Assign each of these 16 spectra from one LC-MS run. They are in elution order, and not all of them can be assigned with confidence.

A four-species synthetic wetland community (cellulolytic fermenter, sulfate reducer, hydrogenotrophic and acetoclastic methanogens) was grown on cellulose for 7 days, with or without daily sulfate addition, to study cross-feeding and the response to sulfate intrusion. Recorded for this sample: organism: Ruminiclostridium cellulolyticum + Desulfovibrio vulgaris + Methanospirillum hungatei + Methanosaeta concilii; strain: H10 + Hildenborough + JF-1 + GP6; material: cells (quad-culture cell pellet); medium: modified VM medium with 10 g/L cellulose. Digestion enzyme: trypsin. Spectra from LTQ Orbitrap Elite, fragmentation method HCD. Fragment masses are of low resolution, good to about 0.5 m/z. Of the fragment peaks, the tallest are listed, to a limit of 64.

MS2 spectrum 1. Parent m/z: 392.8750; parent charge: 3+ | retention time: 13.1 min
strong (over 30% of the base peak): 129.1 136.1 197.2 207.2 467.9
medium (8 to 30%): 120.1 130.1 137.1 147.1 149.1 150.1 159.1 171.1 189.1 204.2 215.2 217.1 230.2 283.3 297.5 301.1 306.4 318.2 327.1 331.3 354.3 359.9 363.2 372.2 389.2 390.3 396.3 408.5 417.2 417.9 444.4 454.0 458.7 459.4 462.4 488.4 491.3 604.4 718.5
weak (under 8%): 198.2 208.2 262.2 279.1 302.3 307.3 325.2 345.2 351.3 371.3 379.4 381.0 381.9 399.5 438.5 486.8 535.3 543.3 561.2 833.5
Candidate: EITDNLKTDK (99%)
Elemental formula: C49H85N13O20
Matched intensity: 28%
Assignments: {"129.1": "y1-H2O", "467.9": "y8^2", "147.1": "y1", "417.2": "y7^2", "363.2": "y3", "491.3": "y4", "359.9": "y6^2", "215.2": "a2", "718.5": "y6", "459.4": "b4", "604.4": "y5", "262.2": "y2", "345.2": "y3-H2O", "833.5": "y7"}

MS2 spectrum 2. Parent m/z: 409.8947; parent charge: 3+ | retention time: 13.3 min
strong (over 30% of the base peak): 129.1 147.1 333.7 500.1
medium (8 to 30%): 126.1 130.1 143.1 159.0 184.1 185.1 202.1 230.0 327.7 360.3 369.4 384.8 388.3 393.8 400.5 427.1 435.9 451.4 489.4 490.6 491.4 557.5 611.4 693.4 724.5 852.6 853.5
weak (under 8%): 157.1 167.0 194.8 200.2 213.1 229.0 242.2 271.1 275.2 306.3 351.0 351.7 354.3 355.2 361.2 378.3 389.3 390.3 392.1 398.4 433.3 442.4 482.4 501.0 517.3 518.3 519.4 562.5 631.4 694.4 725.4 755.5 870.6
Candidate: NDPDRLELKK (98%)
Elemental formula: C52H90N16O18
Matched intensity: 44%
Assignments: {"500.1": "y8^2", "129.1": "y1-H2O", "333.7": "y8^3", "147.1": "y1", "693.4": "b6-H2O", "451.4": "y7^2", "202.1": "a2", "230.0": "b2", "384.8": "y6-H2O^2", "557.5": "y9^2", "393.8": "y6^2", "388.3": "y3", "213.1": "b2-NH3", "275.2": "y2", "517.3": "y4"}

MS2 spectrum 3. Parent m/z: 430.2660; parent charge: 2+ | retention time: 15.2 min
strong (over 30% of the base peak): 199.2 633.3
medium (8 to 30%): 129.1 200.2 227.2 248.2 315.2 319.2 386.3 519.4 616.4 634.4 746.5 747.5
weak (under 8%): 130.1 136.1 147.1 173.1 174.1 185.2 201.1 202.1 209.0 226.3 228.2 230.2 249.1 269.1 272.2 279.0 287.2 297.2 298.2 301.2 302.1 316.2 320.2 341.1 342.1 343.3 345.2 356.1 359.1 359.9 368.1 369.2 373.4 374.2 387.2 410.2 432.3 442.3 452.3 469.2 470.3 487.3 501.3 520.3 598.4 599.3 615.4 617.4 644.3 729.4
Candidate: IINISTAK (70%); or LINTLASK (10%)
Another sequence also explains some of the peaks.
Assignments (top candidate): {"633.3": "y6", "199.2": "a2", "634.4": "y6 13C", "319.2": "y3", "746.5": "y7", "227.2": "b2", "519.4": "y5", "616.4": "y6-NH3", "129.1": "y1-H2O", "747.5": "y7 13C", "615.4": "y6-H2O", "147.1": "y1", "520.3": "y5 13C", "341.1": "b3", "301.2": "y3-H2O", "617.4": "y6-NH3 13C", "729.4": "y7-NH3"}

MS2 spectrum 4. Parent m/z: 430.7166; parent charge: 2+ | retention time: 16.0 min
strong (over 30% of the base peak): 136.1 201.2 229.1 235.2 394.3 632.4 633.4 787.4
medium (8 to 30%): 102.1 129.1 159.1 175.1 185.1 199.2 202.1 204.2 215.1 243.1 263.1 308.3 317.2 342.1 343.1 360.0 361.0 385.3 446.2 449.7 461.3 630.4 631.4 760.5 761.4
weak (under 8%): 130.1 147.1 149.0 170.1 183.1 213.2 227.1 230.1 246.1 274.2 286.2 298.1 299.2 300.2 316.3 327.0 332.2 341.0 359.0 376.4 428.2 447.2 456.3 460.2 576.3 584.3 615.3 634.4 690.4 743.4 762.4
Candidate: VEWEAAR (98%)
Elemental formula: C38H57N11O12
Matched intensity: 39%
Assignments: {"632.4": "y5", "201.2": "a2", "633.4": "y5 13C", "229.1": "b2", "446.2": "y4", "761.4": "y6", "317.2": "y3", "159.1": "immonium W", "175.1": "y1", "762.4": "y6 13C", "743.4": "y6-H2O", "299.2": "y3-H2O", "428.2": "y4-H2O", "447.2": "y4 13C", "246.1": "y2"}

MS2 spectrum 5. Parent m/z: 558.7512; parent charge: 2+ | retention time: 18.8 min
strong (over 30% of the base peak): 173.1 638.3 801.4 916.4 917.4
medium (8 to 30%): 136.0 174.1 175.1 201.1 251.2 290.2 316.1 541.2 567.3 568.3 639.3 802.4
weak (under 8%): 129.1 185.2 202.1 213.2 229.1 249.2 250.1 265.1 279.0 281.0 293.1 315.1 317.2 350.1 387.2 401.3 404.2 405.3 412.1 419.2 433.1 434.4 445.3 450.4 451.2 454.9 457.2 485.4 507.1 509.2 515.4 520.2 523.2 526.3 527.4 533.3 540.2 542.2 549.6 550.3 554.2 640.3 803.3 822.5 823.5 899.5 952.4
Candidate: no reliable match

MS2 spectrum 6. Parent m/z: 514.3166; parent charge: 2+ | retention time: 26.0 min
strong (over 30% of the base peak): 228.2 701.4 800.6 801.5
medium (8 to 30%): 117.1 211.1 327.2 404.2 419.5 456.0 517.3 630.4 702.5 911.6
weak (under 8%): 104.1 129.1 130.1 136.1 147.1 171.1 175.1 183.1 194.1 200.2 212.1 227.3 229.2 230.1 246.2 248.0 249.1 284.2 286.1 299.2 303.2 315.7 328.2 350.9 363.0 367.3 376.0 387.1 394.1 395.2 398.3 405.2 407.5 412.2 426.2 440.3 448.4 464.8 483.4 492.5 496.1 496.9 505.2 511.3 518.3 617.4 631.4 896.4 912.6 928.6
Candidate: no confident match

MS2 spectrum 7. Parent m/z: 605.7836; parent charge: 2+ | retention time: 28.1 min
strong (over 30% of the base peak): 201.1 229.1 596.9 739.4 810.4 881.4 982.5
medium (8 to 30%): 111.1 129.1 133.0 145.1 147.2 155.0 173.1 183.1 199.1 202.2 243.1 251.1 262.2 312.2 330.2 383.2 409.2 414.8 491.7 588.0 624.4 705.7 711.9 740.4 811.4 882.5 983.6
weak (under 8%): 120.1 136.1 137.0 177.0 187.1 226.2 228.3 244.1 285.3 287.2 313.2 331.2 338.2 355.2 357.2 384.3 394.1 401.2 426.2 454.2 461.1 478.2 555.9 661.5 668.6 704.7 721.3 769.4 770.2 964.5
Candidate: GGNFNPGASFSR (45%)
Assignments: {"201.1": "a3", "982.5": "y9", "229.1": "b3", "596.9": "precursor-H2O^2", "983.6": "y9 13C", "624.4": "y6", "491.7": "y9^2", "262.2": "y2", "409.2": "y3", "120.1": "immonium F", "964.5": "y9-H2O", "478.2": "y4-H2O", "721.3": "y7"}

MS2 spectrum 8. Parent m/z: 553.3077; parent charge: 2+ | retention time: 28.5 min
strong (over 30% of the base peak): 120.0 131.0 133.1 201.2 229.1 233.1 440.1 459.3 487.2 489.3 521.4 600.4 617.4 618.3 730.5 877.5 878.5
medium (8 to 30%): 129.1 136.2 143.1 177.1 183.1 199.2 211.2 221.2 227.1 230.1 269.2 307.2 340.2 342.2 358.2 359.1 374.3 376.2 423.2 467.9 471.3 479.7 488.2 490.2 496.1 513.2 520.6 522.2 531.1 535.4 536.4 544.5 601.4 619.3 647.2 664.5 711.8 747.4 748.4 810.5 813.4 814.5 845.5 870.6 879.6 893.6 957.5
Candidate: not identified

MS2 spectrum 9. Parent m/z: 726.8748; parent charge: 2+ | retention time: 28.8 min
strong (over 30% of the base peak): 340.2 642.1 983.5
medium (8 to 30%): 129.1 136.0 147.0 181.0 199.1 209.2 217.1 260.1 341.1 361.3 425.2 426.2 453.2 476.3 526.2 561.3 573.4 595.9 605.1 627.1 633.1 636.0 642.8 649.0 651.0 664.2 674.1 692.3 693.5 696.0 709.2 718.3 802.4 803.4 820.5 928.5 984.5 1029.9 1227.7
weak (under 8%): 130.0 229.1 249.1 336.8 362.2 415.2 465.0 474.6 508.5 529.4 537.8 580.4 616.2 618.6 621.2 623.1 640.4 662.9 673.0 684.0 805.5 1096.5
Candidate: not identified

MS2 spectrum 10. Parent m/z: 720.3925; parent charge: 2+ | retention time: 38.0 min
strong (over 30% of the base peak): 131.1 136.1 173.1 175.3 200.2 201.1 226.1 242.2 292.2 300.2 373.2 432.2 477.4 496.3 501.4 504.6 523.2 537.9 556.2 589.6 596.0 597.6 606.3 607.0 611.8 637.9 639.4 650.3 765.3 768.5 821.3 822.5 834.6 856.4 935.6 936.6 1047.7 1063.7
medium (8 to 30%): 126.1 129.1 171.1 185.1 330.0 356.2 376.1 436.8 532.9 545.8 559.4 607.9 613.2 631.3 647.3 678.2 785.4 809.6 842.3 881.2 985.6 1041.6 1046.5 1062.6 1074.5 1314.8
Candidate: unknown

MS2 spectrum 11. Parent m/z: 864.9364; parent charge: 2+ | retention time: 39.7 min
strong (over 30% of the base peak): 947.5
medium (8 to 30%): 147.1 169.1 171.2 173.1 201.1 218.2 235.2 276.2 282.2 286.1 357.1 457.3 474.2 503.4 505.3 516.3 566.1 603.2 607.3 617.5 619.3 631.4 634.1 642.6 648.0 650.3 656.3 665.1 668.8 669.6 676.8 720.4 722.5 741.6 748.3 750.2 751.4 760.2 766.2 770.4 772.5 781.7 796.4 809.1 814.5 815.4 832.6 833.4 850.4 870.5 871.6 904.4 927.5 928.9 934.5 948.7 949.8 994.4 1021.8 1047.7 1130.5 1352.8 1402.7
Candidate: VYNTGM[Oxidation]ITILEVM[Oxidation]GR (90%)
Elemental formula: C74H125N19O24S2
Matched intensity: 13%
Assignments: {"934.5": "y8", "665.1": "b6-NH3", "1047.7": "y9", "235.2": "a2", "833.4": "y7", "720.4": "y6", "1352.8": "y12", "607.3": "y5"}

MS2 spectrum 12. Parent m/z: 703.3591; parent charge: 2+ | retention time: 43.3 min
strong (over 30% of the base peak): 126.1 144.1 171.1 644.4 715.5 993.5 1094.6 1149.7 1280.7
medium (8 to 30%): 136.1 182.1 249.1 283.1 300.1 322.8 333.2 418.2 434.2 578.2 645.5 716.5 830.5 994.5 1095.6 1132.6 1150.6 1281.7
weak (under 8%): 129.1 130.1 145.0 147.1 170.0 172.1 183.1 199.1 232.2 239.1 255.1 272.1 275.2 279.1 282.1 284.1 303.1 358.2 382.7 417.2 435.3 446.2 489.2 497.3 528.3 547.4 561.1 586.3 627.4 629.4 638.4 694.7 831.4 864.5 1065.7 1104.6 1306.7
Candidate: not identified

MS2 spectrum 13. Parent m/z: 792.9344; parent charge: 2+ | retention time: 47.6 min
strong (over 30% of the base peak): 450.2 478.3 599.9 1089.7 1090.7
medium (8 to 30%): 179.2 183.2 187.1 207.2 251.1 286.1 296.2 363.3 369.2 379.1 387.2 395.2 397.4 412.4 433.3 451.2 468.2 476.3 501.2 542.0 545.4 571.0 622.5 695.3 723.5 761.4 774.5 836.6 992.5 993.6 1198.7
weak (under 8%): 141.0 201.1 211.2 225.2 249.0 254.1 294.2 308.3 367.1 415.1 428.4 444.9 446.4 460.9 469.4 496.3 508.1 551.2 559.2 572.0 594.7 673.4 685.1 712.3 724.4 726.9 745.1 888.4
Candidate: unidentified

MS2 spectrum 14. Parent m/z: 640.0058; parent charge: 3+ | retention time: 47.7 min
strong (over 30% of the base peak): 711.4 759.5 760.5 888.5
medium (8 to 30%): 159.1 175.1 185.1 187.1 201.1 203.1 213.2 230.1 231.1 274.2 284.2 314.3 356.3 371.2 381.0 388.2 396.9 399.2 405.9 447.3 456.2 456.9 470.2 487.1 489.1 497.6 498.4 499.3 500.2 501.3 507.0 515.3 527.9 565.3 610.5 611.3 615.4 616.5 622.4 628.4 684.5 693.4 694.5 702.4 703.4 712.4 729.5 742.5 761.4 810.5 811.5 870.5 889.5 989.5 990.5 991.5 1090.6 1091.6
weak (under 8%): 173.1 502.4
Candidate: no reliable match

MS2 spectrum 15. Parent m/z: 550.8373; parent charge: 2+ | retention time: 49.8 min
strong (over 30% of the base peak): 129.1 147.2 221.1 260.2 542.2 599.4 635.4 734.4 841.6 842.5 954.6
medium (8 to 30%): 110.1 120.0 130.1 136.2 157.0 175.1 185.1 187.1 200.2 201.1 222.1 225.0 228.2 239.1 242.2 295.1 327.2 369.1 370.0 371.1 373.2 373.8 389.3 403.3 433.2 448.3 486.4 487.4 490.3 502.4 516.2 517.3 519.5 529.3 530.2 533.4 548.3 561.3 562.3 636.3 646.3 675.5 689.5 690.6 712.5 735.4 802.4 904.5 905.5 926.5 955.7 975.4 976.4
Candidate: unknown

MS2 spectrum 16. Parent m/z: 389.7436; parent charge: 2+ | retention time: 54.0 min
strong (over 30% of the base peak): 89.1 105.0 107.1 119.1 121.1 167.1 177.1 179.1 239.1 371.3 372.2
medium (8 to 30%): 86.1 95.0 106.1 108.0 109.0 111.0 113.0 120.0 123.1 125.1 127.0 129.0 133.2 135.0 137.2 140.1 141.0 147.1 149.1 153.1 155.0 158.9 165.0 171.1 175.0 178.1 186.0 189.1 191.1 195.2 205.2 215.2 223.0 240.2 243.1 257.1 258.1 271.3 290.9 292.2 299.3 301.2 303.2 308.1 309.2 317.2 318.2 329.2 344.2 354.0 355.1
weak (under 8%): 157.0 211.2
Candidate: no reliable match